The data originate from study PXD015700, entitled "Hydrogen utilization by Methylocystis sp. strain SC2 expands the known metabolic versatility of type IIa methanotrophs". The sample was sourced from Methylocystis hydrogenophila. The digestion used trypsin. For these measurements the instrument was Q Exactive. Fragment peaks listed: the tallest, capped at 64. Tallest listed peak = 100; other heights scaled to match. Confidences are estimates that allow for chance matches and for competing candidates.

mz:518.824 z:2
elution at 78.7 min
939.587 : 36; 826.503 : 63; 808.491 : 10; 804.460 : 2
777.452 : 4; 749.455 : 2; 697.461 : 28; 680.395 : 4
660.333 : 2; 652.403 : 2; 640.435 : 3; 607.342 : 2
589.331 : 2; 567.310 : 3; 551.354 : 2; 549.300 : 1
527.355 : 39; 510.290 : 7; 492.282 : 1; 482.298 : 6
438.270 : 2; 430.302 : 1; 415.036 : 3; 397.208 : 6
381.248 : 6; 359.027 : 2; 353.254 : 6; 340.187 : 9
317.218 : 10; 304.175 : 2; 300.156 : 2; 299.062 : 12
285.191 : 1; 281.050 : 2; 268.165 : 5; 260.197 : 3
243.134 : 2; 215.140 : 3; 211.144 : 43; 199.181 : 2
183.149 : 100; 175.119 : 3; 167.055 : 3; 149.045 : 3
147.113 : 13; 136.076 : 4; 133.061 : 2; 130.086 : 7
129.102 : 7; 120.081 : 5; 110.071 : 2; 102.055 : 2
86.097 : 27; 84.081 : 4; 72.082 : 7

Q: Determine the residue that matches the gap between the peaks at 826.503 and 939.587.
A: Observed difference: 113.084. Matching residue: leucine or isoleucine (L/I). Residue mass: 113.084.

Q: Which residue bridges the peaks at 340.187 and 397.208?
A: Here the gap is 57.021, a match for glycine (G) with its residue mass of 57.021.

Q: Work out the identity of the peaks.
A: 147.113 y1, 260.197 y2, 317.218 y3, 430.302 y4, 527.355 y5, 640.435 y6, 697.461 y7, 826.503 y8, 939.587 y9, 211.144 b2, 340.187 b3, 397.208 b4, 510.290 b5, 607.342 b6, 777.452 b8, 129.102 y1-H2O, 130.086 y1-NH3, 808.491 y8-H2O, 492.282 b5-H2O, 589.331 b6-H2O, 183.149 a2, 482.298 a5, 749.455 a8, 215.140 internal LE-CO, 243.134 internal LE, 268.165 internal GLP, 300.156 internal LEG, 381.248 internal GLPL, 84.081 Imm-K-NH3, 86.097 Imm-L/I, 102.055 Imm-E

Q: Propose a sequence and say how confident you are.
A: PLEGLPLGIK - 99%

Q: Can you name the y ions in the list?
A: y1, y2, y3, y4, y5, y6, y7, y8 and y9.

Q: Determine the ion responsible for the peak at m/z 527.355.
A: The peak at m/z 527.355 is the ion y5, which here means the last 5 residues (PLGIK), charge 1+.